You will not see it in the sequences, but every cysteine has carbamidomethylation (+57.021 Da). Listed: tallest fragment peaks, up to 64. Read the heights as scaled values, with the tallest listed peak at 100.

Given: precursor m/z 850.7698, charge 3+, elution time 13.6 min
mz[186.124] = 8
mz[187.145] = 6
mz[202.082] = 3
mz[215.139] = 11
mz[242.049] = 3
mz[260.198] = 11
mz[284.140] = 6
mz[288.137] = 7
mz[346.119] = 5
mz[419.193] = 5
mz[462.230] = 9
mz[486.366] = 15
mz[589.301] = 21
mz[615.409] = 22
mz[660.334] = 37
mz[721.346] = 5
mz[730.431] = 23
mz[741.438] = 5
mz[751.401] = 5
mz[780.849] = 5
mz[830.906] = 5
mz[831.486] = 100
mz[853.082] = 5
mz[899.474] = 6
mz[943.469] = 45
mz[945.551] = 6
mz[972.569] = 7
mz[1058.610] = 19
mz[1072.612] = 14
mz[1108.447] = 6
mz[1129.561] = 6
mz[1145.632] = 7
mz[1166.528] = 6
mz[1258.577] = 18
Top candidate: APTGYVAPWWEFSNITN(deam)ELLLK
ID confidence: almost certain
Mods: deamidation on N17
Formula: C122H176N26O34
Matched intensity: 77%
Bond coverage: 13 of 21
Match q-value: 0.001
From protein: Peptidoglycan deacetylase (pgdA, O25080)
Location: 119-140
Protein's organism: Helicobacter pylori
Precursor neutral mass: 2549.288 Da
Order not fixed by the main ion series: A1-V6, P8-W9, N14-I15, L21-K22
Peak annotations: 187.145 y_3^2+, 202.082 int. SN, 215.139 int. IT, 260.198 y_2, 284.140 int. PW, 419.193 int. PTGY, 486.366 y_4, 589.301 b_6, 615.409 y_5, 660.334 b_7, 730.431 y_6, 831.486 y_7, 943.469 b_9, 1058.610 y_9, 1129.561 b_10, 1145.632 y_10, 1258.577 b_11

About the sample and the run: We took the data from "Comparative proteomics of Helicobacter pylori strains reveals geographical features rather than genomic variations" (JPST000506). Recorded for this sample: organism: Helicobacter pylori. Protease: trypsin.